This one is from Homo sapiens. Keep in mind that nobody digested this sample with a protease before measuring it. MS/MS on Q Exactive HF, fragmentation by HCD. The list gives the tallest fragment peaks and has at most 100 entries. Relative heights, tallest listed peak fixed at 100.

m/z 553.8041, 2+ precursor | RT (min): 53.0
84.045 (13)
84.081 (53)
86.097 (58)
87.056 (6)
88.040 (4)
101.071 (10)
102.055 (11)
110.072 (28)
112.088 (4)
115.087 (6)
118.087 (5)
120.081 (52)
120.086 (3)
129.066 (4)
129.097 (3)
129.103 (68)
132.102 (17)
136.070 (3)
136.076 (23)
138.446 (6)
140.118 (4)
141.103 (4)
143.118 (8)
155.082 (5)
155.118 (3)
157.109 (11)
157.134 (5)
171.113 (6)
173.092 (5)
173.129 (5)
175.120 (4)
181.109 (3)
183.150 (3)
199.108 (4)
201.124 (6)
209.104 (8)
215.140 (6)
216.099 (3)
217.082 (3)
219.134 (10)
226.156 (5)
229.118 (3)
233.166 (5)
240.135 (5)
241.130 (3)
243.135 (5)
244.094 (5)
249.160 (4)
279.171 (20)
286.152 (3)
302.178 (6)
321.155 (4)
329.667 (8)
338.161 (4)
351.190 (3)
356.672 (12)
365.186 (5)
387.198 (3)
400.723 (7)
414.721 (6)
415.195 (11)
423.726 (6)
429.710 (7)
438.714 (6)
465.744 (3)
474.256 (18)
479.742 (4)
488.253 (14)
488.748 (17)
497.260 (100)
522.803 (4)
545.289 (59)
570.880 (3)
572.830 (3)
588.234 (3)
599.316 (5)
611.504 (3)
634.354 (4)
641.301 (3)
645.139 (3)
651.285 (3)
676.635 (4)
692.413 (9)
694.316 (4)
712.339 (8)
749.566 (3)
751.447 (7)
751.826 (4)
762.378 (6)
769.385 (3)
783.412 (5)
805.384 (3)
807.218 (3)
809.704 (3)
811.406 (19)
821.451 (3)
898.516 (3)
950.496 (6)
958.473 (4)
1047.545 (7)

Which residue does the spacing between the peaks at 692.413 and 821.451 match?
A difference of 129.038 is observed; it matches glutamate (E), residue mass 129.043.

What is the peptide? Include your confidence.
REESRAVFL (very high)

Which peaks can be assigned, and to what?
immonium E-18 84.045; immonium L/I 86.097; immonium E 102.055; immonium R-17 112.088; immonium F 120.081; y1 132.102; y2 279.171; b2 286.152; b5-17(2+) 321.155; b5(2+) 329.667; b6-17(2+) 356.672; b6(2+) 365.186; a3 387.198; b7(2+) 414.721; b3 415.195; b8-17(2+) 479.742; b8(2+) 488.253; parent-17(2+) 545.289; b5-17 641.301; y6 692.413; b6-17 712.339; b7-17 811.406; y7 821.451; y8 950.496; b8-17 958.473

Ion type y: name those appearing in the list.
y1, y2, y6, y7 and y8.

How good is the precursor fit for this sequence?
From the calculated m/z, 553.8013, an error of +5.1 ppm follows.

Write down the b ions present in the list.
b2, b3, b5, b6, b7 and b8.

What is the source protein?
Serine/threonine-protein phosphatase 2A regulatory subunit B'' subunit gamma (PPP2R3C, Q969Q6), residues 75 to 83.